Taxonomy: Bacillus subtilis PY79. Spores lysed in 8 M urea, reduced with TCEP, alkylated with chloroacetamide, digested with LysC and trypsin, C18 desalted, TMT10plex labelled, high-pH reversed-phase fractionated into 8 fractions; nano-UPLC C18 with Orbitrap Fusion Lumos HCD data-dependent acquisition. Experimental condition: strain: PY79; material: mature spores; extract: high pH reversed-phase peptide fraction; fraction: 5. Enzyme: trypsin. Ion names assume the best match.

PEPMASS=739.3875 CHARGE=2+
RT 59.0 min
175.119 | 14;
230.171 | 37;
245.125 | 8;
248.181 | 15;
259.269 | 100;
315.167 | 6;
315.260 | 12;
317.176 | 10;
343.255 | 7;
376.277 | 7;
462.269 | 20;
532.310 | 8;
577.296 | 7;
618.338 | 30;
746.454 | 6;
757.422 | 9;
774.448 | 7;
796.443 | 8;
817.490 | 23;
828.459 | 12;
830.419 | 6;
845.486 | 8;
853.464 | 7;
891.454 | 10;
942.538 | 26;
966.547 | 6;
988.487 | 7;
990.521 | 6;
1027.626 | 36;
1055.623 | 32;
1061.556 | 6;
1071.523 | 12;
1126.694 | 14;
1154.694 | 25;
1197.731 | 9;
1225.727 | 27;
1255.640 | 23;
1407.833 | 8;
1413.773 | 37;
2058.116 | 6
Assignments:
| m/z | ion |
|---|---|
| 175.119 | y1 |
| 230.171 | whole tag |
| 245.125 | y2-NH3 |
| 315.260 | a1 |
| 343.255 | b1 |
| 618.338 | y5 |
| 796.443 | b6-CH4SO |
| 830.419 | y7 |
| 853.464 | b7-CH4SO |
| 966.547 | b8-CH4SO |
| 988.487 | y9 |
| 1071.523 | y10-CH4SO |
Match: [+229.1629]-LM[+15.9949]ASPDGLWSR
Estimated confidence: good, 90%
PTMs: a TMT 6/10/11-plex tag on the N-terminus and oxidation on M2
Molecular formula: C62[13C]4H105N16[15N]O19S
Matched intensity: 24%
Backbone bonds with an ion: 5 of 10
Protein: Sporulation-killing factor biosynthesis protein SkfC (skfC, O31425)
Protein's organism: Bacillus subtilis
Neutral mass: 1476.760 Da
Order not fixed by the main ion series: A3-S4, P5-D6, G7-S10
Likely co-fragmented peptide: [+229.1629]-YRPQAPIVAVTVNDSISR, charge 3, m/z 739.08; its peaks: y4 462.269, y5 577.296, b4 774.448, b5 845.486, y8 891.454, b6 942.538, y9 990.521, b7 1055.623, y10 1061.556, b8 1154.694, b9 1225.727